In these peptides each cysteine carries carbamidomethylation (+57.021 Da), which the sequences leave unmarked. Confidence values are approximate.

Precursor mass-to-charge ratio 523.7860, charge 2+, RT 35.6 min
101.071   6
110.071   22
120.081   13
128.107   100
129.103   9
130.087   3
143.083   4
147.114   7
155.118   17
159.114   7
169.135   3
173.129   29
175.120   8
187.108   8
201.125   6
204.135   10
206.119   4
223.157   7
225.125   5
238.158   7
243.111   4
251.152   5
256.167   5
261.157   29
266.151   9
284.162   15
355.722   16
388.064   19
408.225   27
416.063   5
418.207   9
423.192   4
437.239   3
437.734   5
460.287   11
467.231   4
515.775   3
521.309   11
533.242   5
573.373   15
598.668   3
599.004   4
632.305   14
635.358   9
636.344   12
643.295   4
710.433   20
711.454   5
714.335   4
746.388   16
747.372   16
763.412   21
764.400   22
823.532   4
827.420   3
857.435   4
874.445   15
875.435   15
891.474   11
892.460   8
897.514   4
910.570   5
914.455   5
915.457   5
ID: [Acetyl]-LQQNLFGGK
P(correct): 0.99
Alternatives: -
Modified residues: acetylation on the N-terminus
Formula: C47H75N13O14
Precursor error: +1.7 ppm
Observed mass: 1045.557 Da
Order not shown by the fragments: none
Peak labels: 147.114 is y(1), 204.135 is y(2), 261.157 is y(3), 408.225 is y(4), 521.309 is y(5), 635.358 is y(6), 763.412 is y(7), 891.474 is y(8), 284.162 is b(2), 129.103 is y(1)-H2O, 130.087 is y(1)-NH3, 187.108 is y(2)-NH3, 746.388 is y(7)-NH3, 874.445 is y(8)-NH3, 266.151 is b(2)-H2O, 128.107 is a(1), 256.167 is a(2), 243.111 is int QN, 101.071 is imm Q, 120.081 is imm F

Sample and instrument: The sample derives from Homo sapiens. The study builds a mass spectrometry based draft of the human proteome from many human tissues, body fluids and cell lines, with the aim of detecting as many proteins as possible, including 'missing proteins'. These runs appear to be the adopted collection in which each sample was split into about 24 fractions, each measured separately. enzyme=trypsin. Fragmentation = HCD.